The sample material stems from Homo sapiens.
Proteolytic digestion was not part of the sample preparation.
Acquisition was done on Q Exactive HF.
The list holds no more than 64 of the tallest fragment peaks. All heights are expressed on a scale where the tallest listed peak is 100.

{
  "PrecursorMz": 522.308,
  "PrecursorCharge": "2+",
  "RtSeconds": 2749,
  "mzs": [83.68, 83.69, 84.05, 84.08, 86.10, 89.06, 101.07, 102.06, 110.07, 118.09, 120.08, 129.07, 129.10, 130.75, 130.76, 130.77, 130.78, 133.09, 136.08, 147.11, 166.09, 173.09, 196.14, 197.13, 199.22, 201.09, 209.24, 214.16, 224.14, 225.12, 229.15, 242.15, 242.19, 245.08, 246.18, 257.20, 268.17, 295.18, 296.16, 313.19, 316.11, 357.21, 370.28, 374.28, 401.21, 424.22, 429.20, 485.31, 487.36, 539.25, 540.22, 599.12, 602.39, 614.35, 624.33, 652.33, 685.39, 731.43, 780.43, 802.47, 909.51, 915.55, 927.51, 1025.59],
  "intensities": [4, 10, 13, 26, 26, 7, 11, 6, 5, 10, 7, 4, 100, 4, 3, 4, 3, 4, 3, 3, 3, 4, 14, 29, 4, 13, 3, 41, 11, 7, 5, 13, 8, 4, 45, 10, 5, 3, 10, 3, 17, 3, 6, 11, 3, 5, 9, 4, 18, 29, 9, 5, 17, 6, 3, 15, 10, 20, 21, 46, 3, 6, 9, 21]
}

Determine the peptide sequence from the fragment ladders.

At charge 2+, a precursor m/z of 522.308 gives a neutral mass of 1042.601 Da.

For the y series, read from the C-terminus and start from water plus a proton (19.018):
y1 118.09: +99.07 = V
y2 246.18: +128.09 = K
y3 374.28: +128.10 = K
y4 487.36: +113.08 = L/I
y5 602.39: +115.03 = D
y6 731.43: +129.04 = E
y7 802.47: +71.04 = A
y8 915.55: +113.08 = L/I
The gap from the last y ion to the whole peptide (MH+) is 128.06, which corresponds to Q

Take a proton (1.007) as the start and read the b series from the N-terminus:
b2 242.15: +241.14 = a gap, perhaps L/I + Q
b3 313.19: +71.04 = A

The matched sequence, QLAEDLKKV, has a theoretical mass of 1042.602 Da. These steps cannot tell L from I.

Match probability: 0.99
Fragment ions:
118.09 → y1
246.18 → y2
374.28 → y3
487.36 → y4
602.39 → y5
731.43 → y6
802.47 → y7
915.55 → y8
242.15 → b2
313.19 → b3
229.15 → y2-NH3
357.21 → y6-H2O++
224.14 → b2-H2O
225.12 → b2-NH3
295.18 → b3-H2O
296.16 → b3-NH3
424.22 → b4-H2O
539.25 → b5-H2O
652.33 → b6-H2O
780.43 → b7-H2O
909.51 → b8-NH3
101.07 → a1
214.16 → a2
173.09 → int. AE-CO
201.09 → int. AE
242.19 → int. LK
245.08 → int. ED
257.20 → int. KK
316.11 → int. AED
370.28 → int. LKK
429.20 → int. LAED
485.31 → int. DLKK
84.05 → E-H2O immonium
84.08 → K-NH3 immonium
86.10 → L/I immonium
102.06 → E immonium